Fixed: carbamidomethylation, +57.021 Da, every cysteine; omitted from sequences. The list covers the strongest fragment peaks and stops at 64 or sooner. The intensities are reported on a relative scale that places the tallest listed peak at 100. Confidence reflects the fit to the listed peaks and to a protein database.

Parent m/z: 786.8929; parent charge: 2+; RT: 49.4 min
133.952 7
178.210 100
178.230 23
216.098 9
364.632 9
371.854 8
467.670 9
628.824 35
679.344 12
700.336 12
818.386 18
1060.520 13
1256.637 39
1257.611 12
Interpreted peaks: 818.386 [y6] | 1060.520 [y7] | 1256.637 [y9] | 628.824 [y9^2] | 679.344 [y10^2] | 216.098 [b2]
Plausible peptides:
#1 TNTPVK(gg)EDWNVR - 90%
Modified residues: a diglycine remnant of ubiquitin on K6 | Formula: C67H105N21O23 | Calculated mass: 1571.7692 Da | Precursor mass error: +1.3 ppm | Matched intensity: 41% | Cleavages seen: 4 of 11 | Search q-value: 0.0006 | Protein's organism: Homo sapiens | Neutral mass: 1571.771 Da | Order not fixed by the main ion series: T1-N2, P4-V5, E7-R12

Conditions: Species of origin: Homo sapiens. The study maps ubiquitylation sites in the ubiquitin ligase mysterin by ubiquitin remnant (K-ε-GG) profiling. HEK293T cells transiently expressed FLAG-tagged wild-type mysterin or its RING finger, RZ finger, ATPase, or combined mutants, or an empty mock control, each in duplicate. Conditions of this sample: strain: HEK293T; material: cells; genotype: mysterin RING finger mutant (H4014N) overexpression; extract: K-ε-GG ubiquitin remnant peptide enrichment. Digestion: trypsin. For these measurements the instrument was Orbitrap Fusion Lumos and fragmentation was done by HCD.